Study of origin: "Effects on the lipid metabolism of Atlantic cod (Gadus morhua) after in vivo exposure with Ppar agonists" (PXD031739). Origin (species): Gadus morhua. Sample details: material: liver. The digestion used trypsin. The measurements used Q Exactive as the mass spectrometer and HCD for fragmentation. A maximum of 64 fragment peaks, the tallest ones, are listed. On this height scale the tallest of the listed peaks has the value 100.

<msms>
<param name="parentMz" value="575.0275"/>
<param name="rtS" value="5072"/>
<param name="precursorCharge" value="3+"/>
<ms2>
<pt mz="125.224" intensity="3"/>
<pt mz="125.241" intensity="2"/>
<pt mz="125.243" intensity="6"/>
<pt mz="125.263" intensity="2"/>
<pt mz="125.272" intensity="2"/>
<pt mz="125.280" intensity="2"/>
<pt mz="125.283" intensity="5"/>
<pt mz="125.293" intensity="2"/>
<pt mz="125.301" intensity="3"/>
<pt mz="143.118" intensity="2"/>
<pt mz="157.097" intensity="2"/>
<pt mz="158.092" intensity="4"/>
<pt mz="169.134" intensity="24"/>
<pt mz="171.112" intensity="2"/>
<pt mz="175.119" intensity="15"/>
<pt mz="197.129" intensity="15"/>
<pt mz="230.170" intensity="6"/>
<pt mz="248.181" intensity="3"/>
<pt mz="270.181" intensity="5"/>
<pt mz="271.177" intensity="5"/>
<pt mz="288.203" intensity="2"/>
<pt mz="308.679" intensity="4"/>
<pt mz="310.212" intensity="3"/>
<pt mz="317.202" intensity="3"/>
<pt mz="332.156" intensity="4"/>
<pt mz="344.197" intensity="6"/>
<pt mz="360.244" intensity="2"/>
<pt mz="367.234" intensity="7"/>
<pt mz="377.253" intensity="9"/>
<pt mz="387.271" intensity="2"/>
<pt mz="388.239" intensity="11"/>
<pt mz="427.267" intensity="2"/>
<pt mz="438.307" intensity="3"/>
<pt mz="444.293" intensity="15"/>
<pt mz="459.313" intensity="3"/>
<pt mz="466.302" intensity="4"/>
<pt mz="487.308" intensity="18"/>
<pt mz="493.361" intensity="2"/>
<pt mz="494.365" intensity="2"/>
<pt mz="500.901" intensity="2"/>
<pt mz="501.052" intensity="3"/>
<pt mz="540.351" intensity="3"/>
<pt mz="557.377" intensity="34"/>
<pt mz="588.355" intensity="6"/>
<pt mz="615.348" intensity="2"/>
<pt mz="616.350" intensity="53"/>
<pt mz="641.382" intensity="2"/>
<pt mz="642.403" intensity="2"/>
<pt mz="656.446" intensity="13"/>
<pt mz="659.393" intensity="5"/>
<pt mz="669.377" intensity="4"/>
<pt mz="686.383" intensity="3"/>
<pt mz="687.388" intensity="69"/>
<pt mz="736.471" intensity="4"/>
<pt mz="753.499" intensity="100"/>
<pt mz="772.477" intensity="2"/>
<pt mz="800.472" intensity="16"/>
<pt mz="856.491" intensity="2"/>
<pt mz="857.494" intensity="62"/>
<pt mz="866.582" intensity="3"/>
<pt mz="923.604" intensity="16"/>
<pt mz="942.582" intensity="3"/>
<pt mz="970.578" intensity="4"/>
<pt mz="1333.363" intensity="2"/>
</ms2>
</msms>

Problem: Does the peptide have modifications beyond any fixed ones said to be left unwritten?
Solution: Modified: yes (a TMT 6/10/11-plex tag on the N-terminus).

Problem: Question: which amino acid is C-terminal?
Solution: That is arginine (R).

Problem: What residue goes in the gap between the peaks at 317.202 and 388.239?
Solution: That is a gap of 71.037, so it matches alanine (A) (residue mass 71.037).

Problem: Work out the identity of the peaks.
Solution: 143.118 -> AV-CO internal; 157.097 -> GV internal; 158.092 -> y1-NH3; 169.134 -> PV-CO internal; 171.112 -> AV internal; 175.119 -> y1; 197.129 -> PV internal; 230.170 -> intact tag; 270.181 -> VLG internal; 271.177 -> y2-NH3; 288.203 -> y2; 310.212 -> LPV internal; 317.202 -> b1; 360.244 -> a2; 367.234 -> GLPV internal; 377.253 -> y7^2+; 387.271 -> y3; 388.239 -> b2; 427.267 -> y4-NH3; 444.293 -> y4; 459.313 -> a3; 466.302 -> PVLGV internal; 487.308 -> b3; 540.351 -> y5-NH3; 557.377 -> y5; 588.355 -> a4; 616.350 -> b4; 656.446 -> y6; 659.393 -> a5; 669.377 -> b5-H2O; 687.388 -> b5; 736.471 -> y7-NH3; 753.499 -> y7; 772.477 -> a6; 800.472 -> b6; 857.494 -> b7; 866.582 -> y8; 923.604 -> y9; 942.582 -> a8; 970.578 -> b8

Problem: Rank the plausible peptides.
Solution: (tmt)-SAVEALGLPVLGVLR
Estimated probability: 0.99

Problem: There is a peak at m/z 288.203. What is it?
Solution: m/z 288.203, ion y2, the last 2 residues (LR), charge 1+.

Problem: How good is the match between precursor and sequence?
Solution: With a calculated m/z of 575.0275, the error comes to 0.0 ppm.